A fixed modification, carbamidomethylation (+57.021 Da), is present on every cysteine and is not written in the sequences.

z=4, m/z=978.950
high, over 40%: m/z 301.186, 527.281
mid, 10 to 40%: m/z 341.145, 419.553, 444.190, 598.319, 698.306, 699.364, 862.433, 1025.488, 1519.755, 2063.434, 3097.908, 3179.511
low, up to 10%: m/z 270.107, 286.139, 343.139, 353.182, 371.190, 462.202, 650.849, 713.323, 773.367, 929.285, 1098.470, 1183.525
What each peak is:
* 301.186 = y(3)+
* 527.281 = y(5)+
* 598.319 = y(6)+
* 699.364 = y(7)+
* 862.433 = y(8)+
* 1025.488 = y(9)+
* 462.202 = b(4)+
* 343.139 = b(3)-H2O+
* 444.190 = b(4)-H2O+
* 270.107 = internal-PDG
* 286.139 = internal-STP
* 341.145 = internal-PDGA
* 371.190 = internal-GAEL
Peptide: VTCTVSTPDGAELDVDVVENHDGTFDIYYTAPEPGK as its M+1 isotope [low, 55%]; or VTCTVSTPDGAELDVDVVEN[Deamidated]HDGTFDIYYTAPEPGK [very low, 5%]; or none of these [low, 40%]
Either deamidation, or the instrument picked a heavier isotope.

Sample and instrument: Sample: Homo sapiens. Sample conditions: material: eutopic endometrial stromal cells; clinical group: control (no endometriosis); method: SILAC spike-in standard, Q Exactive LC-MS/MS. The digest was prepared with trypsin. Fragmentation technique: HCD.